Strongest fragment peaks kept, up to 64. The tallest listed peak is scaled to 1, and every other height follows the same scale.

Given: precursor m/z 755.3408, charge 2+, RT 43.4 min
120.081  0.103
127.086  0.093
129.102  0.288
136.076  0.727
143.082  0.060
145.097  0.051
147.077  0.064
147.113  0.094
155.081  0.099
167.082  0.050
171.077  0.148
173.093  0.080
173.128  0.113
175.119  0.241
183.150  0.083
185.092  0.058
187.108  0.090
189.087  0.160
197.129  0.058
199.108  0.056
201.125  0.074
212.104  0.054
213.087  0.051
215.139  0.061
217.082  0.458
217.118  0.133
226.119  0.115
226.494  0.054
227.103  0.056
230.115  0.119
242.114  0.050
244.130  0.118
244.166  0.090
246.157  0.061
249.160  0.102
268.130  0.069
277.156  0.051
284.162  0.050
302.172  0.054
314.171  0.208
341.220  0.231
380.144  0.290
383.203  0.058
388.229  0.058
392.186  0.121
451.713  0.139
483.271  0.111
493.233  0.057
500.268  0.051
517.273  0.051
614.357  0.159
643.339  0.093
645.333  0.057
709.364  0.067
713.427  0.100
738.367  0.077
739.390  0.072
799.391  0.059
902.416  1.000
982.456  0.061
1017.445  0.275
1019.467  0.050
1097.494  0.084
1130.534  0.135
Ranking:
1. SEYLDPC(cam)QEAAAR (prob. 99%)
Formula: C62H96N18O24S
Calculated monoisotopic mass: 1508.6566 Da
Mass error: +6.9 ppm
Bond coverage: 9 of 12
Precursor neutral mass: 1508.667 Da
Peak identities: 175.12 is y1 +R; 246.16 is y2 +A; 388.23 is y4 +AA; 517.27 is y5 +E; 645.33 is y6 +Q; 902.42 is y8 +PC(cam); 451.71 is y8++; 1017.45 is y9 +D; 1130.53 is y10 +L; 217.08 is b2 +SE; 380.14 is b3 +Y; 493.23 is b4 +L; 189.09 is a2; 143.08 is internal AA; 185.09 is internal DP-CO; 213.09 is internal DP; 249.16 is internal YL-CO; 277.16 is internal YL; 136.08 is imm. Y

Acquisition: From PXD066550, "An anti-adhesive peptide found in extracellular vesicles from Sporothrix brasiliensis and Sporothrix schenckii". The sample material stems from Sporothrix sp. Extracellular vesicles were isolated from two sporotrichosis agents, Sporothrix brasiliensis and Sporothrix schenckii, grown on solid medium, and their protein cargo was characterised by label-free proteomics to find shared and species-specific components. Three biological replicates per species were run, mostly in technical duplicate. Proteolytic enzyme: trypsin. The measurements used Orbitrap Exploris 480 as the mass spectrometer and HCD for fragmentation.